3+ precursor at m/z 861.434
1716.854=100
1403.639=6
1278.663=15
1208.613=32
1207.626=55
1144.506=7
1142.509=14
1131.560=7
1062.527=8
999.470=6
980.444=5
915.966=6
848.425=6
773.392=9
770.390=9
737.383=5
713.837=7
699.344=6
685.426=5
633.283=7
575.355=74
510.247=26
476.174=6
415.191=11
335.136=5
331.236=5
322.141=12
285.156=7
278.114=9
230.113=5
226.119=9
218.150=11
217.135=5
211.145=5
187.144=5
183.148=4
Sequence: TGYNGLFLPGFHAPLFC[Carbamidomethyl]DPFLAK, strong
PTMs: carbamidomethylation on C17 | Chemical formula: C125H176N28O30S | Theoretical neutral mass: 2581.2828 Da | Share of listed intensity explained: 68% | Bond coverage: 7 of 22 | From protein: 4-hydroxyphenylpyruvate dioxygenase (hpdb, Q6AZV8) | Location: 150-172 | Observed mass: 2581.280 Da
Fragment matches:
1716.854=100 "y15"
1403.639=6 "none"
1278.663=15 "y11"
1208.613=32 "none"
1207.626=55 "y10"
1144.506=7 "none"
1142.509=14 "none"
1131.560=7 "none"
1062.527=8 "none"
999.470=6 "none"
980.444=5 "none"
915.966=6 "none"
848.425=6 "b8-H2O"
773.392=9 "y13-NH3^2"
770.390=9 "none"
737.383=5 "none"
713.837=7 "none"
699.344=6 "none"
685.426=5 "none"
633.283=7 "none"
575.355=74 "y5"
510.247=26 "PGFHA internal"
476.174=6 "b5-NH3"
415.191=11 "none"
335.136=5 "GYN internal"
331.236=5 "y3"
322.141=12 "b3"
285.156=7 "NGL internal"
278.114=9 "YN internal"
230.113=5 "none"
226.119=9 "none"
218.150=11 "y2"
217.135=5 "none"
211.145=5 "LP internal"
187.144=5 "none"
183.148=4 "LP-CO internal"

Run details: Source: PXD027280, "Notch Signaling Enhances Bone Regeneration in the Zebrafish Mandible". Sample source (organism): Danio rerio. Sample conditions: material: regenerating mandible tissue. Digest: trypsin. Run on Q Exactive HF. The peak lists were processed by MaxQuant, which moves fragments of known charge to their 1+ m/z.